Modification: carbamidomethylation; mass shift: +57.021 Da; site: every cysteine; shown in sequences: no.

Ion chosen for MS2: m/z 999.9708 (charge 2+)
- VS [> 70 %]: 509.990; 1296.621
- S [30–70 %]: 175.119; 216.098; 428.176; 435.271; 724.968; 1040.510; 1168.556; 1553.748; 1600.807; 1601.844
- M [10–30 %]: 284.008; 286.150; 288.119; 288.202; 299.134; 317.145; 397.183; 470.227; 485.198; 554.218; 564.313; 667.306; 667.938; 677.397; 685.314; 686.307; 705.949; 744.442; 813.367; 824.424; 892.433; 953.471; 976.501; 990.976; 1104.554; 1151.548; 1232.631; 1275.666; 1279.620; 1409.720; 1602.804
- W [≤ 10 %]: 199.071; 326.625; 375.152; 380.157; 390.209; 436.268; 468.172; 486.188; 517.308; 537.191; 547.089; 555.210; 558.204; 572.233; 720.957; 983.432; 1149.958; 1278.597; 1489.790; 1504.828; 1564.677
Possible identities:
* SQTEGSIQQSEM[+15.9949]LEFLR (high, 99%)
Modified residues: oxidation on M12
Formula: C83H135N23O32S
From protein: Melanoma-associated antigen E2 (MAGEE2, Q8TD90)
Species: Homo sapiens
Neutral mass: 1997.927 Da
Residues the ladder does not order: S1-Q2, G5-S6
Annotated peaks: y10 (1296.621), y8 (1040.510), b2 (216.098), y3 (435.271), y9 (1168.556), y13 (1553.748), y1 (175.119), b4-H2O (428.176), y10-CH4SO (1232.631), y2 (288.202), y4 (564.313), b7-H2O (685.314), y5 (677.397), y11 (1409.720), prec-H2O^2+ (990.976), b3 (317.145), b3-H2O (299.134), y7 (953.471), y6 (824.424), b8-H2O (813.367), y15^2+ (892.433), b5-H2O (485.198), int. TEG (288.119), y9-NH3 (1151.548), b2-NH3 (199.071), b14 (1564.677), b5-NH3 (486.188), int. TEGS (375.152), b6-H2O (572.233)

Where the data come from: Species of origin: Homo sapiens. The protein sample was treated with trypsin for digestion. Ions fragmented via HCD.